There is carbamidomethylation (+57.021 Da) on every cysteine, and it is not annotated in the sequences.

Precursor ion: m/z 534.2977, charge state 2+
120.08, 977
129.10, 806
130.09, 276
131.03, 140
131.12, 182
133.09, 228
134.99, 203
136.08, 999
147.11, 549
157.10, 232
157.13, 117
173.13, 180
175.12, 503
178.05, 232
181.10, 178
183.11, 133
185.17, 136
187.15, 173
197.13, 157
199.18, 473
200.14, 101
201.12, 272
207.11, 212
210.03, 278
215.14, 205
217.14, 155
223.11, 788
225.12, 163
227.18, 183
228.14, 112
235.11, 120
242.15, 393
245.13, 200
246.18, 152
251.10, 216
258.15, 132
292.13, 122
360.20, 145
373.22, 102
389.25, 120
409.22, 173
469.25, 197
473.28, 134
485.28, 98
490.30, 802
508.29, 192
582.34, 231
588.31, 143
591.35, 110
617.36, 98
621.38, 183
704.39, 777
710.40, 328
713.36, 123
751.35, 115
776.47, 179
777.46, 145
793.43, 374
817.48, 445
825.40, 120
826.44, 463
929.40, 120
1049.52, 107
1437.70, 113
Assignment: LQIQQYFK - 90%
Mass error: -0.3 ppm
Explained intensity: 28%
Cleavages seen: 3 of 7
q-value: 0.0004
From protein: Syntaxin UFE1 (UFE1, P41834)
Protein positions: 96-103
Ions assigned:
120.08, 977 <imm. F>
129.10, 806 <y1-H2O>
130.09, 276 <y1-NH3>
131.03, 140 <n/a>
131.12, 182 <n/a>
133.09, 228 <n/a>
134.99, 203 <n/a>
136.08, 999 <imm. Y>
147.11, 549 <y1>
157.10, 232 <n/a>
157.13, 117 <n/a>
173.13, 180 <n/a>
175.12, 503 <n/a>
178.05, 232 <n/a>
181.10, 178 <n/a>
183.11, 133 <n/a>
185.17, 136 <n/a>
187.15, 173 <n/a>
197.13, 157 <n/a>
199.18, 473 <n/a>
200.14, 101 <n/a>
201.12, 272 <n/a>
207.11, 212 <n/a>
210.03, 278 <n/a>
215.14, 205 <n/a>
217.14, 155 <n/a>
223.11, 788 <n/a>
225.12, 163 <b2-NH3>
227.18, 183 <n/a>
228.14, 112 <n/a>
235.11, 120 <n/a>
242.15, 393 <b2>
245.13, 200 <n/a>
246.18, 152 <n/a>
251.10, 216 <n/a>
258.15, 132 <n/a>
292.13, 122 <n/a>
360.20, 145 <n/a>
373.22, 102 <n/a>
389.25, 120 <n/a>
409.22, 173 <n/a>
469.25, 197 <n/a>
473.28, 134 <n/a>
485.28, 98 <n/a>
490.30, 802 <n/a>
508.29, 192 <n/a>
582.34, 231 <n/a>
588.31, 143 <n/a>
591.35, 110 <n/a>
617.36, 98 <n/a>
621.38, 183 <n/a>
704.39, 777 <n/a>
710.40, 328 <n/a>
713.36, 123 <y5>
751.35, 115 <n/a>
776.47, 179 <n/a>
777.46, 145 <n/a>
793.43, 374 <n/a>
817.48, 445 <n/a>
825.40, 120 <n/a>
826.44, 463 <y6>
929.40, 120 <n/a>
1049.52, 107 <n/a>
1437.70, 113 <n/a>

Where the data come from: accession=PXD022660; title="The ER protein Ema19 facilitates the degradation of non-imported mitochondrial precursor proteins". The study's record names Chlamydomonas reinhardtii and Saccharomyces cerevisiae. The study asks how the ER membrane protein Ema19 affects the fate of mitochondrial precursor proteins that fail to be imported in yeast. Proteins were proteolysed with trypsin. Instrument for these spectra: Q Exactive HF. Charge deconvolution was applied to those fragments whose charge was readable.